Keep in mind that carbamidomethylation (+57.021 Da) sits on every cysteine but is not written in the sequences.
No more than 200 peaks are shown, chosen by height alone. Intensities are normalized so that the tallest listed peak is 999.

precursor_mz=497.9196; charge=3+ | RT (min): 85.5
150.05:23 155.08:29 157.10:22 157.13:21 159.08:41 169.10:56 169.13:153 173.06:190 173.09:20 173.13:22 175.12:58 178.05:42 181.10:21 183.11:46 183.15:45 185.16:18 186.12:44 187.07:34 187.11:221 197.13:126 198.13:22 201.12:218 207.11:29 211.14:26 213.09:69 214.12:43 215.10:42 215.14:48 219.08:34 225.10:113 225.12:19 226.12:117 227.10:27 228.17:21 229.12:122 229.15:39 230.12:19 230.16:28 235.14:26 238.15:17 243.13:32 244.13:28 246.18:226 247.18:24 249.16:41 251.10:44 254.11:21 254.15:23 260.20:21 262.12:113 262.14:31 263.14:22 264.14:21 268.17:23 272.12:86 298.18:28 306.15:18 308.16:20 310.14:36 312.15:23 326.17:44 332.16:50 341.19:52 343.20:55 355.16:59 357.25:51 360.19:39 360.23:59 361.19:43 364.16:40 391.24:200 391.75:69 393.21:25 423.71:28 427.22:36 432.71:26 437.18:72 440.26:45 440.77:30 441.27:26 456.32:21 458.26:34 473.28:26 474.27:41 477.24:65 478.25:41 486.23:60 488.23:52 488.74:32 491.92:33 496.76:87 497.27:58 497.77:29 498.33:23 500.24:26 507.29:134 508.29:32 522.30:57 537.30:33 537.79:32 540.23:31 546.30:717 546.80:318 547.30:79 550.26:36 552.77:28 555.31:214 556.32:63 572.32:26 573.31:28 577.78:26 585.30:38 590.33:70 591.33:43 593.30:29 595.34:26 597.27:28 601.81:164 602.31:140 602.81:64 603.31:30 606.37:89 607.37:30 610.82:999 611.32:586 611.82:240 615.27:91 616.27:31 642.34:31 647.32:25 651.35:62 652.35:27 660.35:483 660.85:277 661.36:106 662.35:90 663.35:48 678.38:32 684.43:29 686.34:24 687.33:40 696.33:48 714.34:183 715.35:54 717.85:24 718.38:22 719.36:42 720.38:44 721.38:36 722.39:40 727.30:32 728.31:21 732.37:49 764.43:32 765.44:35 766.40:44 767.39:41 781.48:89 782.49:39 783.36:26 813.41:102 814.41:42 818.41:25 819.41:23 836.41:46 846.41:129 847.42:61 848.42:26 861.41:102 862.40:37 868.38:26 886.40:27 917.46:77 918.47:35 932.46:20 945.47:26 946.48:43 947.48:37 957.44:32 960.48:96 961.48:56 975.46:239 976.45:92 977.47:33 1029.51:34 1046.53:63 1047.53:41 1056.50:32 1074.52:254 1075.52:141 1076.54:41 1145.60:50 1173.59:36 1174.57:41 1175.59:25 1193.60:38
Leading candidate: GDVEVRDDVFNVK (very high, 99%)
Modified residues: none
Formula: C64H102N18O23
Calculated mass: 1490.7365 Da
Error: +0.3 ppm
Intensity explained: 41%
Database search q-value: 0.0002
Taxon: Aquifex aeolicus
Neutral mass: 1490.737 Da
Order taken from the database: G1-D2, V5-R6, V12-K13
Fragment assignments:
610.82  y10^2
546.30  y9^2
611.32  y10^2+i
660.35  y11^2
546.80  y9^2+i
660.85  y11^2+i
611.82  y10^2+2i
246.18  y2
173.06  b2
601.81  y10-H2O^2
602.31  y10-H2O^2+i
507.29  y4
661.36  y11^2+2i
615.27  b11-NH3^2
606.37  y5
272.12  b3
547.30  y9^2+2i
602.81  y10-H2O^2+2i
651.35  y11-H2O^2
486.23  internal VRDD
360.23  y3
343.20  y3-NH3
836.41  y7
229.15  y2-NH3
491.92  precursor-H2O^3
537.79  y9-NH3^2
607.37  y5+i
603.31  y10-H2O^2+3i
244.13  a3
886.40  b8
500.24  internal EVRD
868.38  b8-H2O
247.18  y2+i
254.15  y4^2
228.17  y2-H2O
254.11  b3-H2O

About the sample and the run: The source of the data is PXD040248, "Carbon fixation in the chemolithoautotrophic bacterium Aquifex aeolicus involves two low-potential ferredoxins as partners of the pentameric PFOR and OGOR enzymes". Sample origin: Aquifex aeolicus. Conditions of this sample: strain: VF5; material: cells; medium: SME mineral medium with thiosulfate under H2/CO2; time: late exponential phase; extract: total protein extract (5% SDS), S-Trap digestion. Proteolysis: trypsin. Measured on Q Exactive (HCD).